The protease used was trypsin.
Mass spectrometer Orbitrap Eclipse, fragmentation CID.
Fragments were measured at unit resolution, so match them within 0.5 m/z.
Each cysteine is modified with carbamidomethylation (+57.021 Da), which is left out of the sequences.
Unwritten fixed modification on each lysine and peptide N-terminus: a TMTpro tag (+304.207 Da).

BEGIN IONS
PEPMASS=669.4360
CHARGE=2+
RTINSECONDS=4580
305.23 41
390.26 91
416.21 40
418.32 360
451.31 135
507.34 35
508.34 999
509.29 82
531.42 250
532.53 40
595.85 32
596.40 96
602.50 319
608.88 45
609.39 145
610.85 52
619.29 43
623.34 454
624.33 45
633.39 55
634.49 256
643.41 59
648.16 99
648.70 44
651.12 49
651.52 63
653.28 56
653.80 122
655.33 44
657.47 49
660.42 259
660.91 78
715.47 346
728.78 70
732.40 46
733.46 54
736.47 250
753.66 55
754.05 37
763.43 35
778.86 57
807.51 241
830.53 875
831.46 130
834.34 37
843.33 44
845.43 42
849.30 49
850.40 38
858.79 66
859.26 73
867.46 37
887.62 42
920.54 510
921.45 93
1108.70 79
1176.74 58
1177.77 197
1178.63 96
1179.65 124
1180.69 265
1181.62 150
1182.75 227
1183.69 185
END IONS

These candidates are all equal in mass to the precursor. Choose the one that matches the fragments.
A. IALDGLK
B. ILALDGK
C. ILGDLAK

ILALDGK, listed as B. Matched b and y ion counts: 7 for A, 12 for B and 6 for C.

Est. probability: 0.99
Interpreted peaks: 508.34 (y2); 830.53 (b5); 920.54 (y6); 623.34 (y3); 418.32 (b1); 715.47 (b4); 602.50 (b3); 660.42 (parent-H2O++); 736.47 (y4); 531.42 (b2); 807.51 (y5); 451.31 (y1); 831.46 (b5 iso1); 921.45 (y6 iso1); 390.26 (a1); 509.29 (y2 iso1); 624.33 (y3 iso1); 887.62 (b6); 532.53 (b2 iso1)